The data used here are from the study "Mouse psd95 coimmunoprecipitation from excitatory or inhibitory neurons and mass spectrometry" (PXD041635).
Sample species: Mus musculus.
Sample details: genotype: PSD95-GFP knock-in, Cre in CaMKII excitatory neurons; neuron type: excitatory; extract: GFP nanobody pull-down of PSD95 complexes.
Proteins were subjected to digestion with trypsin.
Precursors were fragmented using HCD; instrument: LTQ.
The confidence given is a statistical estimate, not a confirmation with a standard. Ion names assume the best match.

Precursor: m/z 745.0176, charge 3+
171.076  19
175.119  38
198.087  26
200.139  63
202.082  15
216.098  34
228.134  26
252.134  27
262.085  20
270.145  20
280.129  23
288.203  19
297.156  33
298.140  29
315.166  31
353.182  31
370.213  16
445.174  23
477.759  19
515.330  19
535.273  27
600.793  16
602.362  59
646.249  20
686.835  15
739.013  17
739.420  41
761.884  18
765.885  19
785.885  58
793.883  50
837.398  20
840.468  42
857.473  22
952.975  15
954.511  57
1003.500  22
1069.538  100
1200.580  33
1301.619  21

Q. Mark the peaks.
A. [(175.119, "y1"), (288.203, "y2"), (515.330, "y4"), (602.362, "y5"), (739.420, "y6"), (370.213, "y6++"), (840.468, "y7"), (954.511, "y8"), (477.759, "y8++"), (1069.538, "y9"), (535.273, "y9++"), (1200.580, "y10"), (600.793, "y10++"), (1301.619, "y11"), (686.835, "y12++"), (785.885, "y14++"), (216.098, "b2"), (315.166, "b3"), (198.087, "b2-H2O"), (297.156, "b3-H2O"), (298.140, "b3-NH3"), (445.174, "b4-NH3"), (646.249, "b6-NH3"), (739.013, "prec-H2O+++"), (200.139, "int NI-CO"), (202.082, "int NS"), (228.134, "int NI"), (252.134, "int PTA-H2O"), (262.085, "int M[Oxidation]N"), (270.145, "int PTA")]

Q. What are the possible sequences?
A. QSVM[Oxidation]NSPTATMN[Deamidated]NTHSNILR
Probability correct: 95%

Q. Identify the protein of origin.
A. Glutamate receptor ionotropic, NMDA 2B (Grin2b, Q01097), residues 881 to 900.

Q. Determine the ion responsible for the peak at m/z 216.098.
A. Ion b2 is the peak at m/z 216.098: the first 2 residues (QS), charge 1+.